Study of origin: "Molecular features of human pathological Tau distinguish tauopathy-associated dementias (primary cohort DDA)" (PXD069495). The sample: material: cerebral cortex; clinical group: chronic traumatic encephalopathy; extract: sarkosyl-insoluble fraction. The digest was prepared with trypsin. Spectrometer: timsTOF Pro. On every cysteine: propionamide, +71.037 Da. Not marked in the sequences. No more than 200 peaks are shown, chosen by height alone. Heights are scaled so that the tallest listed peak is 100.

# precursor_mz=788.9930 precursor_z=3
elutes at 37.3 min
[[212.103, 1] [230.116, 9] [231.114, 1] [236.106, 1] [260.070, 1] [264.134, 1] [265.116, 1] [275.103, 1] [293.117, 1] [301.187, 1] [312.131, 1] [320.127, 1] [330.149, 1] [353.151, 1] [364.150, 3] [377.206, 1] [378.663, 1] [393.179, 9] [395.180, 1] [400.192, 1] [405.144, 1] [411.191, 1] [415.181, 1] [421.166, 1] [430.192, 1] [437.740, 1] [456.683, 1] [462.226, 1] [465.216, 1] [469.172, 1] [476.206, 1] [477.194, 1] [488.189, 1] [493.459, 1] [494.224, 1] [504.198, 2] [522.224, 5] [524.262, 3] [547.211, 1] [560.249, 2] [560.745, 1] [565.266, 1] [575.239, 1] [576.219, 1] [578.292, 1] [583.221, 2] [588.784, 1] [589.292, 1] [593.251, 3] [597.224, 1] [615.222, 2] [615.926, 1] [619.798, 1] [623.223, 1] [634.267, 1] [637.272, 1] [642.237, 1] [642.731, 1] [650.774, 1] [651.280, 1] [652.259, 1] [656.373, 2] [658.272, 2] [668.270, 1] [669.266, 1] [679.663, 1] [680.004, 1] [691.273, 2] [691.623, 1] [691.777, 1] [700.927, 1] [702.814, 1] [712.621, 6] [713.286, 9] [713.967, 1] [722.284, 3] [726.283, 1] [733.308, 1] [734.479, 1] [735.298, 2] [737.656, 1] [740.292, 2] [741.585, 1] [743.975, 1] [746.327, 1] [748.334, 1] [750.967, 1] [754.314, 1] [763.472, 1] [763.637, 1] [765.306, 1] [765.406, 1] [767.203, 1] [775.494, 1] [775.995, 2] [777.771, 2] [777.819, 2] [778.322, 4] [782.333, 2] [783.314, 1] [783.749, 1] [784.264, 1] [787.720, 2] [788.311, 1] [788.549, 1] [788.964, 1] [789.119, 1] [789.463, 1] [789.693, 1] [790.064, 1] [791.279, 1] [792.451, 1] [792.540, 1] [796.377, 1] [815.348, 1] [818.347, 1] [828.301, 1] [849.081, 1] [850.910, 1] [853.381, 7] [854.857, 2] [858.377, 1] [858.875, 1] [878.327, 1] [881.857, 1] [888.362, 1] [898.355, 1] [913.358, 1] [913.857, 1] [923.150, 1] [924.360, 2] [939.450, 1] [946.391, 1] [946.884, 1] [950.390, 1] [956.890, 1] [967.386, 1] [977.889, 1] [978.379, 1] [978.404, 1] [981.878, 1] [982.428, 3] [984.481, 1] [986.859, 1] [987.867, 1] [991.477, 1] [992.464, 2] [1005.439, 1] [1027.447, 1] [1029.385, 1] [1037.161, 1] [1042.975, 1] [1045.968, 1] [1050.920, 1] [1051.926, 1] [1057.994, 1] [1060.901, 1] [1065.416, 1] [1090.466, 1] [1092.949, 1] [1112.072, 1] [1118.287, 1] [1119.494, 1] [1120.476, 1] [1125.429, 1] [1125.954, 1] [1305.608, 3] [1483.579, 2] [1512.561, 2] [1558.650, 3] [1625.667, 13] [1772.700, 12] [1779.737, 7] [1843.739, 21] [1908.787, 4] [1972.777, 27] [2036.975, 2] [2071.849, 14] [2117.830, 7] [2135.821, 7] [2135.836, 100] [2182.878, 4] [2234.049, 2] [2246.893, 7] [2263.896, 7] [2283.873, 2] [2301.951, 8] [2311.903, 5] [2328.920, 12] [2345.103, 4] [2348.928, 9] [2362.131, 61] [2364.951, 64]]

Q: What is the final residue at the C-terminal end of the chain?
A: R = arginine.

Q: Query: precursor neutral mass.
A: The m/z less the proton mass (1.00728), all multiplied by 3, is 2363.957 Da.

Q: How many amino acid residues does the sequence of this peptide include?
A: Residues: 19.

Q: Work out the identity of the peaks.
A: 524.262 y3 +WYR; 782.333 y5 +EE; 853.381 y6 +A; 982.428 y7 +E; 1119.494 y8 +H; 560.249 y8^2; 777.819 y12^2; 1625.667 y13 +A; 1772.700 y14 +M[Oxidation]; 1843.739 y15 +A; 1972.777 y16 +E; 2135.836 y17 +Y; 712.621 y17^3; 2263.896 y18 +Q; 230.116 b2 +TQ; 393.179 b3 +Y; 522.224 b4 +E; 593.251 b5 +A; 740.292 b6 +M[Oxidation]; 898.355 b8 +AS; 1512.561 b13; 765.306 y5-17; 878.327 y14-17^2; 1779.737 y15-64; 913.358 y15-18^2; 913.857 y15-17^2; 1908.787 y16-64; 977.889 y16-18^2; 2071.849 y17-64; 2117.830 y17-18; 2246.893 y18-17; 212.103 b2-18; 575.239 b5-18; 576.219 b5-17; 722.284 b6-18; 967.386 b9-18; 494.224 a4; 783.314 precursor-17^3; 2364.951 precursor; 364.150 YEA internal

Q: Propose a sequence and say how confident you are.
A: TQYEAM[Oxidation]ASSNM[Oxidation]HEAEEWYR - 99%